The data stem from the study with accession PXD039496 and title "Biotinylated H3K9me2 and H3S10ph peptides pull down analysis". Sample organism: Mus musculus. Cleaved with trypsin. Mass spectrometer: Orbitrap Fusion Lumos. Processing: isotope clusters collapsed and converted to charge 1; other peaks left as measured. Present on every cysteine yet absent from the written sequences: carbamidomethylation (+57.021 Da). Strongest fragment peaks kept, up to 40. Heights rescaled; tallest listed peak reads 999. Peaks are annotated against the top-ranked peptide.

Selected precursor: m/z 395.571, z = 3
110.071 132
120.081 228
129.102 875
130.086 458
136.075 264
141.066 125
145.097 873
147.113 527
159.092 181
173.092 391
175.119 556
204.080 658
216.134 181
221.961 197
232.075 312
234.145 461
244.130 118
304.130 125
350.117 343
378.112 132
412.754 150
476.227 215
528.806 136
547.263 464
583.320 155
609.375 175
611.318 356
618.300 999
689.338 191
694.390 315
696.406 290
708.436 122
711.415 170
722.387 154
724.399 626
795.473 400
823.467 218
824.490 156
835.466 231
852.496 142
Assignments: y(1)-H2O at 129.102, y(1)-NH3 at 130.086, y(1) at 147.113, a(2) at 216.134, y(2) at 234.145, b(2) at 244.130, y(9)^2+ at 528.806, b(6)-NH3 at 722.387, b(7)-NH3 at 835.466, b(7) at 852.496
Call: KDERPILVSK
ID confidence: 99%
Competing matches: n/a
PTMs: none | Chemical formula: C52H93N15O16 | Calculated monoisotopic mass: 1183.6925 Da | Stretches of unproven order: E3-L7